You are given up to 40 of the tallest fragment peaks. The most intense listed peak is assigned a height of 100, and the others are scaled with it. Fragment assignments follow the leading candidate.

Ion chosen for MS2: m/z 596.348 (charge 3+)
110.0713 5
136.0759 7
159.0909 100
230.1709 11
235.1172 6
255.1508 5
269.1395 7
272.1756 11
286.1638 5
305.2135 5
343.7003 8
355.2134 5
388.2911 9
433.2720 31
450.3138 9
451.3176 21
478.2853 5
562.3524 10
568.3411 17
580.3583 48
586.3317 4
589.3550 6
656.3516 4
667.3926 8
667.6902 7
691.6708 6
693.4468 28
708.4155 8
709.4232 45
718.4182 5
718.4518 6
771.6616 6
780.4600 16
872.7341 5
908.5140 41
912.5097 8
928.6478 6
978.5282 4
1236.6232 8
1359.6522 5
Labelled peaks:
* 451.3176 = y1 +K[+304.2071]
* 580.3583 = y2 +E
* 693.4468 = y3 +L
* 433.2720 = b1 +[+304.2071]-Q
* 709.4232 = b3 +YL
* 780.4600 = b4 +A
* 908.5140 = b5 +Q
* 562.3524 = y2-H2O
* 568.3411 = a2
* 136.0759 = Y immonium
* 159.0909 = W immonium
* 305.2135 = intact tag
Assignment: [+304.2071]-QYLAQWLEK[+304.2071]
Assignment confidence: 99%
Theoretical neutral mass: 1786.0275 Da
Matched intensity: 67%
Backbone bonds with an ion: 7 of 8
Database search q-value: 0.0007
Protein's organism: Homo sapiens
Measured neutral mass: 1786.022 Da
Stretches of unproven order: Y2-L3

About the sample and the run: Sample organism: Homo sapiens. Conditions of this sample: run type: fraction series; material: spinal cord tissue; extract: high-pH reversed-phase peptide fraction; fraction: 23. For digestion, trypsin was used. Spectra were acquired by HCD fragmentation; the instrument was Orbitrap Astral.